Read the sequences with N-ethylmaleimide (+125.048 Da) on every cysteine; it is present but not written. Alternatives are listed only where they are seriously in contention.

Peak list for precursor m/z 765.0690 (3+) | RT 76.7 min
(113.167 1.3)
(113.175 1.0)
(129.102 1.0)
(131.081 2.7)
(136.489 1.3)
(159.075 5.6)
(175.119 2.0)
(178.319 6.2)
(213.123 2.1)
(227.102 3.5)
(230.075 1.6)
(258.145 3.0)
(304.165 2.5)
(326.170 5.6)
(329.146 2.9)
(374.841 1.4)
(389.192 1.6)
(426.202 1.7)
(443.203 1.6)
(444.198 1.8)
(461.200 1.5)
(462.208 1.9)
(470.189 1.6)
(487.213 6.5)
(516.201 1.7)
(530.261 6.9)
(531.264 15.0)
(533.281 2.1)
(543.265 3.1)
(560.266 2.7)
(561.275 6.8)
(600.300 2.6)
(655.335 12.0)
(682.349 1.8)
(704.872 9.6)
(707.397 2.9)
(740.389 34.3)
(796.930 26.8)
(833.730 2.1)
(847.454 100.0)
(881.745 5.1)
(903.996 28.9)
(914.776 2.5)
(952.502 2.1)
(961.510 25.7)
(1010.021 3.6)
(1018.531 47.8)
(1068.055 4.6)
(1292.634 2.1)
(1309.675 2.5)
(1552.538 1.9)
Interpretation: SAVNDITIAVPVW(kyn)YTEAQRR, 0.75
Precursor neutral mass: 2292.185 Da
Peaks accounted for: a2 = 131.08; b2 = 159.08; y1 = 175.12; b3 = 258.15; internal VND = 329.15; b5-NH3 = 470.19; b5 = 487.21; b6 = 600.30; y10(2+) = 655.34; y11(2+) = 704.87; y12(2+) = 740.39; y13(2+) = 796.93; y14(2+) = 847.45; y15(2+) = 904.00; y16-H2O(2+) = 952.50; y16(2+) = 961.51; y17-NH3(2+) = 1010.02; y17(2+) = 1018.53; y10-NH3 = 1292.63; y10 = 1309.68

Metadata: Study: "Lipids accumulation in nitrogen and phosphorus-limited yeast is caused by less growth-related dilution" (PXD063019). Species listed for the study: Yarrowia lipolytica and Rhodotorula toruloides. Sample conditions: strain: IFO0880; material: cells; method: label-free data-dependent acquisition, Orbitrap Fusion Lumos. The protein sample was treated with trypsin for digestion. Fragmented using HCD.